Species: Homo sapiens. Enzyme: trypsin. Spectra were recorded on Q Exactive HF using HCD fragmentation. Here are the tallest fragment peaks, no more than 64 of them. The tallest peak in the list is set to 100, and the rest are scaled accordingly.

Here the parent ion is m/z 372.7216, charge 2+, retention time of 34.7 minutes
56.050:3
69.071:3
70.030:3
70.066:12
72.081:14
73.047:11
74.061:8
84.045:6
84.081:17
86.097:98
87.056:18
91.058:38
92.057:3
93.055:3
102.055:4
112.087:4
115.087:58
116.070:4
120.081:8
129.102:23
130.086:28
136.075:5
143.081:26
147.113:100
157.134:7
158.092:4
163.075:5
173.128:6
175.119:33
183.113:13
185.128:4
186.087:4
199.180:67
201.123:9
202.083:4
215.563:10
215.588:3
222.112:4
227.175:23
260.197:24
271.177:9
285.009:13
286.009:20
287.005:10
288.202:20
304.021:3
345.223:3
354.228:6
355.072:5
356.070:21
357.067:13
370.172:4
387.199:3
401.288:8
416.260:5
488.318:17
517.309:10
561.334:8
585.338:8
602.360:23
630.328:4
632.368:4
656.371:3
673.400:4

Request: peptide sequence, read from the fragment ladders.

Precursor: m/z 372.7216; charge: 2+; neutral mass: 743.429 Da.

y ions read from the C-terminal end; the starting point is water plus a proton (19.018):
y1 175.119: +156.101 = R
y2 288.202: +113.083 = L/I
y3 401.288: +113.086 = L/I
y4 488.318: +87.030 = S
y5 602.360: +114.042 = N
y6 673.400: +71.040 = A
Delta (MH+ - last y): 71.04 = A

Match: AANSLLR, calculated mass 743.429 Da. Caveat: nothing in these steps tells L from I.

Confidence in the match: very high, 99%
Assignments: 86.097 -> immonium L/I, 115.087 -> a2, 175.119 -> y1, 143.081 -> b2, 602.360 -> y5, 288.202 -> y2, 87.056 -> immonium N, 488.318 -> y4, 271.177 -> y2-17, 401.288 -> y3, 585.338 -> y5-17, 673.400 -> y6, 158.092 -> y1-17, 112.087 -> immonium R-17, 656.371 -> y6-17